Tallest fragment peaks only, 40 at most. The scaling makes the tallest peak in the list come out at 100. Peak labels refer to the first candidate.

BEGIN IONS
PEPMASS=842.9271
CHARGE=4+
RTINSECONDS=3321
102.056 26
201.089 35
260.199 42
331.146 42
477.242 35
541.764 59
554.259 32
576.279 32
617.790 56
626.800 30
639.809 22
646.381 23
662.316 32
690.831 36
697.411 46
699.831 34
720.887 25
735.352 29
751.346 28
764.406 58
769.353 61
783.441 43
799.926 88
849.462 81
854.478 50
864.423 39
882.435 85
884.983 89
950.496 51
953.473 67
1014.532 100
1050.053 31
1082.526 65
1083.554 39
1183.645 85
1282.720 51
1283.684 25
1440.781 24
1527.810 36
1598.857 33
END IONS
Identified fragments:
* 260.20 = y(2)
* 646.38 = y(6)
* 783.44 = y(7)
* 854.48 = y(8)
* 1183.65 = y(11)
* 1282.72 = y(12)
* 1440.78 = y(14)
* 720.89 = y(14)^2
* 1527.81 = y(15)
* 764.41 = y(15)^2
* 1598.86 = y(16)
* 799.93 = y(16)^2
* 849.46 = y(17)^2
* 884.98 = y(18)^2
* 950.50 = y(19)^2
* 1014.53 = y(21)^2
* 1050.05 = y(22)^2
* 554.26 = b(5)
* 769.35 = b(7)
* 882.44 = b(8)
* 953.47 = b(9)
* 477.24 = b(9)^2
* 1082.53 = b(10)
* 541.76 = b(10)^2
* 699.83 = b(14)^2
* 735.35 = b(15)^2
* 751.35 = b(7)-H2O
* 864.42 = b(8)-H2O
* 576.28 = b(11)-H2O^2
* 626.80 = b(12)-H2O^2
* 662.32 = b(13)-H2O^2
* 690.83 = b(14)-H2O^2
* 201.09 = AE internal
* 331.15 = AGAM internal
* 102.06 = Imm-E
Possible peptides: {"STDHINTIAESTAGAMAVASSAVTDLAHLASDLK": "99%"}
Mods: none | Error: +6.7 ppm | Bond coverage: 20 of 33 | Protein: Chemotaxis protein (C3Y92_16490, A0A4P6HNC6) | Location: 469-502 | Precursor neutral mass: 3367.679 Da | Stretches of unproven order: S1-I5, N6-T7, S11-T12, S21-A22, T24-L26, L29-D32, L33-K34

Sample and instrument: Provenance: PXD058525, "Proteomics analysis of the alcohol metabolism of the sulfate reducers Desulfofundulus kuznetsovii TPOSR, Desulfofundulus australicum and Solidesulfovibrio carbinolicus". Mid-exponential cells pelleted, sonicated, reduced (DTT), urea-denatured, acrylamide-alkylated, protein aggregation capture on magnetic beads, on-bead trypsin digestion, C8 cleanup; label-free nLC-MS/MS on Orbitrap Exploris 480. Protease for the digest: trypsin. The measurements used Orbitrap Exploris 480 as the mass spectrometer and HCD for fragmentation.